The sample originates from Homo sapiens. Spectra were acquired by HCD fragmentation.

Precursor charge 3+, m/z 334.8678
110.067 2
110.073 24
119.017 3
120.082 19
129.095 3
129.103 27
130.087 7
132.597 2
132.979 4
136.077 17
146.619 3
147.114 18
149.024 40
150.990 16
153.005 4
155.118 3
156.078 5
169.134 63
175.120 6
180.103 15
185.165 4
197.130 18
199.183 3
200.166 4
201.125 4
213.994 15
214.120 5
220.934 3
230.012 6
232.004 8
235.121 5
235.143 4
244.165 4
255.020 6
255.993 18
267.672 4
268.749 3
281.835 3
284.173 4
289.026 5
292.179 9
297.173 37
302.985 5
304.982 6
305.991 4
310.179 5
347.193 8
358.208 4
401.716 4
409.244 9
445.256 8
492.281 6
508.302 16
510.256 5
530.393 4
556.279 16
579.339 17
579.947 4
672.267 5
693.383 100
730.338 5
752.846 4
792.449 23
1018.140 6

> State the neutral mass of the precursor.
The expression (m/z − 1.00728) × 3 evaluates to 1001.582 Da.

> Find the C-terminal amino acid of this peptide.
Histidine (H).

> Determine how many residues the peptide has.
A total of 9 residues.

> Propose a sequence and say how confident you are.
IPVNAVRPH
Estimated probability: 99%

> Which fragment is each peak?
156.078 is y1, 508.302 is y4, 579.339 is y5, 693.383 is y6, 347.193 is y6(2+), 792.449 is y7, 445.256 is y8(2+), 297.173 is y8(3+), 235.121 is y2-H2O, 110.073 is imm(H)